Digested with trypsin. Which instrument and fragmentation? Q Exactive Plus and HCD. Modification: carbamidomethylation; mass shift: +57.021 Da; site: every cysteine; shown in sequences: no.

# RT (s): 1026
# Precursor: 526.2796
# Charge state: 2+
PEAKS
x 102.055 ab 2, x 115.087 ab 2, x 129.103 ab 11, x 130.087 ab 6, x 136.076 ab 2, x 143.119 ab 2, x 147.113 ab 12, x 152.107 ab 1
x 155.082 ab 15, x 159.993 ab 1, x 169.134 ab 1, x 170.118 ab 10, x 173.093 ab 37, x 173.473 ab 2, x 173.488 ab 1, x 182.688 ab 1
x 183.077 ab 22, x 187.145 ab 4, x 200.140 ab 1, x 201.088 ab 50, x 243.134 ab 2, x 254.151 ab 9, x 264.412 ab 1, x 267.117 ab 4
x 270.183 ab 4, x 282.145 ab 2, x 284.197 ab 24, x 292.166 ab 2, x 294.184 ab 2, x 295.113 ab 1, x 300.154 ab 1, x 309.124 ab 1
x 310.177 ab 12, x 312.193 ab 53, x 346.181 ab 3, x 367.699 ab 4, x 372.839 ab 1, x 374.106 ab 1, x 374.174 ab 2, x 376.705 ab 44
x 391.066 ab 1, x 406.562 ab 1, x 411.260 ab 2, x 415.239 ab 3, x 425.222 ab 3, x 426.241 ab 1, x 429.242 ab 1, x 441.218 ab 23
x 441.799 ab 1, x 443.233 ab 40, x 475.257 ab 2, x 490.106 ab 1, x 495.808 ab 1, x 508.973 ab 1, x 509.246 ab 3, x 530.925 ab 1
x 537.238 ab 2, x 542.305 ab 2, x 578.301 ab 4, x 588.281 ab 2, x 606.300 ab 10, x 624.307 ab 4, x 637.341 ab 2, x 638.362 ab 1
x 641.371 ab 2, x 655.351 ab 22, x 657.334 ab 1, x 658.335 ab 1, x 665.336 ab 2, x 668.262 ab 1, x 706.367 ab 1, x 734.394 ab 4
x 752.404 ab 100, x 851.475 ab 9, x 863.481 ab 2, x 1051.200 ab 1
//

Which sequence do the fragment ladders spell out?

Since the precursor at m/z 526.2796 has charge 2+, its neutral mass is 1050.545 Da.

y ladder, starting at 19.018 for water plus a proton, read from the C-terminus:
y1 147.113: +128.095 = K
y2 310.177: +163.064 = Y
y3 441.218: +131.041 = M
y(n) 655.351: +214.133 = a mass that would fit L/I + T
y(n) 752.404: +97.053 = P
y(n) 851.475: +99.071 = V
What remains between the final y ion and the whole peptide (MH+)? 200.08 = a mass that would fit A + E

In the b series, reading runs from the N-terminus and begins at a proton (1.007):
b2 201.088: +200.081 = a mass that would fit A + E
b3 300.154: +99.066 = V

That gives (200.081 Da)VP(214.133 Da)MYK; these steps do not settle the rest.

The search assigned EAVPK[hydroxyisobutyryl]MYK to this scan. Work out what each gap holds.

200.081 = EA (calculated 200.080)
214.133 = K[hydroxyisobutyryl] (calculated 214.132)
Calculated mass 1050.542 Da; observed 1050.545 Da.

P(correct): 0.90
Fragment matches:
m/z 752.404: y(5)
m/z 312.193: PK[hydroxyisobutyryl] internal
m/z 201.088: b(2)
m/z 376.705: y(5)^2
m/z 443.233: PK[hydroxyisobutyryl]M internal
m/z 173.093: a(2)
m/z 284.197: PK[hydroxyisobutyryl]-CO internal
m/z 441.218: y(3)
m/z 655.351: y(4)
m/z 183.077: b(2)-H2O
m/z 310.177: y(2)
m/z 147.113: y(1)
m/z 129.103: y(1)-H2O
m/z 606.300: PK[hydroxyisobutyryl]MY internal
m/z 851.475: y(6)
m/z 130.087: y(1)-NH3
m/z 267.117: MY-CO internal
m/z 346.181: K[hydroxyisobutyryl]M internal
m/z 509.246: K[hydroxyisobutyryl]MY internal
m/z 102.055: a(1)
m/z 411.260: VPK[hydroxyisobutyryl] internal
m/z 542.305: VPK[hydroxyisobutyryl]M internal
m/z 136.076: imm. Y
m/z 292.166: y(2)-H2O
m/z 282.145: b(3)-H2O
m/z 637.341: y(4)-H2O
m/z 300.154: b(3)
m/z 426.241: y(6)^2
m/z 295.113: MY internal